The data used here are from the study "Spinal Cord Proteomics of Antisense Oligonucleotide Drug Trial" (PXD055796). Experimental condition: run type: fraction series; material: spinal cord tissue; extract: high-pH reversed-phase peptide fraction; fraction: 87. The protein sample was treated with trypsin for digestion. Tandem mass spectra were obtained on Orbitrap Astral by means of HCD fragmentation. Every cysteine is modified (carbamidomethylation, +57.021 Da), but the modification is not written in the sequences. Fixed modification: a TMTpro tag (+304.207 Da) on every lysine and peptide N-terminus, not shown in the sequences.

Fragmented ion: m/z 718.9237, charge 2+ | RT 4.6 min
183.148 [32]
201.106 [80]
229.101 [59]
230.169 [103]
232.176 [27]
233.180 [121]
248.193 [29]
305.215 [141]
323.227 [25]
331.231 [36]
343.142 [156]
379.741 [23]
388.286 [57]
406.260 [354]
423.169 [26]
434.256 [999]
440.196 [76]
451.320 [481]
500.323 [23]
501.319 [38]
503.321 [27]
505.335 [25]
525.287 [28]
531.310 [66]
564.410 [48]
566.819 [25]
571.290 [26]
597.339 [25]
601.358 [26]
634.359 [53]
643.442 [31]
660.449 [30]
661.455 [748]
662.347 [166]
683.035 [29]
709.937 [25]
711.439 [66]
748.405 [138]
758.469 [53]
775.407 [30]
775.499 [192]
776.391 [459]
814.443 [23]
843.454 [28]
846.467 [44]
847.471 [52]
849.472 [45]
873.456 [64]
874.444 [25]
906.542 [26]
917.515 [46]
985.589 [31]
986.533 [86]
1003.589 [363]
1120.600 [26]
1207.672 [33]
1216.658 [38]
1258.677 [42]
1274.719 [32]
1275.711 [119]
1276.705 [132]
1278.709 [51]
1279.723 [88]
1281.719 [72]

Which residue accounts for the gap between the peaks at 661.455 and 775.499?
The match is asparagine (N): gap 114.044, residue mass 114.043.

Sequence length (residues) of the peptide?
It contains 7 residues.

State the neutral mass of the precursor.
1435.833 Da, which is the difference m/z − 1.00728 multiplied by 2.

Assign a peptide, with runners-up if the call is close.
EPMNPIK
Estimated probability: 99%

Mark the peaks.
201.106 → internal PM-CO
229.101 → internal PM
305.215 → tag ion
343.142 → internal PMN
379.741 → y4-NH3²⁺
406.260 → a1
434.256 → b1
440.196 → internal PMNP
451.320 → y1
503.321 → a2
531.310 → b2
564.410 → y2
634.359 → a3
643.442 → y3-H2O
661.455 → y3
662.347 → b3
758.469 → y4-NH3
775.499 → y4
776.391 → b4
873.456 → b5
906.542 → y5
986.533 → b6
1003.589 → y6

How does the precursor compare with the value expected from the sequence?
The theoretical value, m/z 718.9250, yields a relative error of -1.8 ppm.